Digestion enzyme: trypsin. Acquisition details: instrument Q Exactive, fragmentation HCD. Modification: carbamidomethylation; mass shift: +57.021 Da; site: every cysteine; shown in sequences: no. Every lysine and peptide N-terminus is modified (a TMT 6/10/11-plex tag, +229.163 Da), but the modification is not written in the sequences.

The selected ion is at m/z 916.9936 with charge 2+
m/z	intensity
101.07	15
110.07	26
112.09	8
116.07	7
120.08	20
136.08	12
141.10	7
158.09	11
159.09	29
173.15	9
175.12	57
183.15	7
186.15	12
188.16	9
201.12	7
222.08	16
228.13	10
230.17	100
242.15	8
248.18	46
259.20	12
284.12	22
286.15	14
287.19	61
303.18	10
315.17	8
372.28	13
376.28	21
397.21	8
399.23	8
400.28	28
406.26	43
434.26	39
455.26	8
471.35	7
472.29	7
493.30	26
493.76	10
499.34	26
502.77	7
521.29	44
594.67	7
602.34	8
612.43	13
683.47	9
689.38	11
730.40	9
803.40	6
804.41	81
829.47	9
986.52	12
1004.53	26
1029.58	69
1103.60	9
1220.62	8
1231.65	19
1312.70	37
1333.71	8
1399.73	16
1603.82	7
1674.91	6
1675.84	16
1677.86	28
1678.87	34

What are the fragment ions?
175.12 [y1+ +R], 303.18 [y2+ +Q], 602.34 [y4+ +WL], 730.40 [y5+ +Q], 829.47 [y6+ +V], 1029.58 [y8+ +IS], 1312.70 [y11+ +PAD], 1399.73 [y12+ +S], 287.19 [b1+ +G], 434.26 [b2+ +F], 521.29 [b3+ +S], 689.38 [b5+ +PA], 804.41 [b6+ +D], 1004.53 [b8+ +IS], 1103.60 [b9+ +V], 1231.65 [b10+ +Q], 158.09 [y1-NH3+], 286.15 [y2-NH3+], 399.23 [y3-NH3+], 986.52 [b8-H2O+], 259.20 [a1+], 406.26 [a2+], 493.30 [a3+], 201.12 [int. IS], 228.13 [int. VQ], 242.15 [int. LQ], 284.12 [int. PAD], 315.17 [int. SVQ], 397.21 [int. PADI], 101.07 [immonium Q], 112.09 [immonium R-NH3], 120.08 [immonium F], 159.09 [immonium W], 230.17 [tag ion]

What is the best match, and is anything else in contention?
GFSPADISVQWLQR [99%]